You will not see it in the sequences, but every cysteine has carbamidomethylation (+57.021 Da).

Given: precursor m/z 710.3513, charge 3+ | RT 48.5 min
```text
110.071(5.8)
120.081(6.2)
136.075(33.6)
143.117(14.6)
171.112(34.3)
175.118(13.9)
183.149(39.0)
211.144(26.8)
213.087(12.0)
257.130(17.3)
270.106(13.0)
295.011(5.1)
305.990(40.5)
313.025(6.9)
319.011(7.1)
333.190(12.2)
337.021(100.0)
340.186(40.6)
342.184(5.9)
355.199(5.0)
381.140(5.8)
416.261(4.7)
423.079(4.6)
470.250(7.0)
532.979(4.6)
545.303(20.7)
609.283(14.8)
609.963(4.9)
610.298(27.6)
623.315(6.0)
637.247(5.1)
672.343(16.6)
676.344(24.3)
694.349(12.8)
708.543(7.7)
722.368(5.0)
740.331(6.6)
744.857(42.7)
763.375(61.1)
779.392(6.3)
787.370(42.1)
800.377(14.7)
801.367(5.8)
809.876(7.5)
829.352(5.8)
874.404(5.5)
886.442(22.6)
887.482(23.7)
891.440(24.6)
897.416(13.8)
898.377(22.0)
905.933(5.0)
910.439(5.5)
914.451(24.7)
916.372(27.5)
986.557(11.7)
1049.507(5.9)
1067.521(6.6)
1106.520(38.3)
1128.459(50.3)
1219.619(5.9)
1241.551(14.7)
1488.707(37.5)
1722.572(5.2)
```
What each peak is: 110.071 -> imm. H, 136.075 -> imm. Y, 143.117 -> a2, 171.112 -> b2, 270.106 -> internal-PGD, 333.190 -> y2, 340.186 -> internal-PIE, 342.184 -> internal-MPI, 470.250 -> y3, 609.283 -> internal-PIEPGD, 609.963 -> y16^3, 610.298 -> y10^2, 623.315 -> b6-H2O, 672.343 -> y5, 744.857 -> y13^2, 787.370 -> y6, 800.377 -> y14-H2O^2, 886.442 -> y7, 905.933 -> y16-NH3^2, 910.439 -> b9, 914.451 -> y16^2, 1049.507 -> y8, 1106.520 -> y9, 1219.619 -> y10, 1488.707 -> y13
Leading candidate: VAMPIEPGDIGYVDTTHWK
Conf.: almost certain, 99%
Next best: n/a
Modifications: none | Monoisotopic mass: 2128.0299 Da | Share of listed intensity explained: 42% | Bonds covered: 11 of 18 | Taxon: Homo sapiens | Neutral mass: 2128.032 Da

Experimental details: Species sampled: Homo sapiens. Fragmentation = HCD.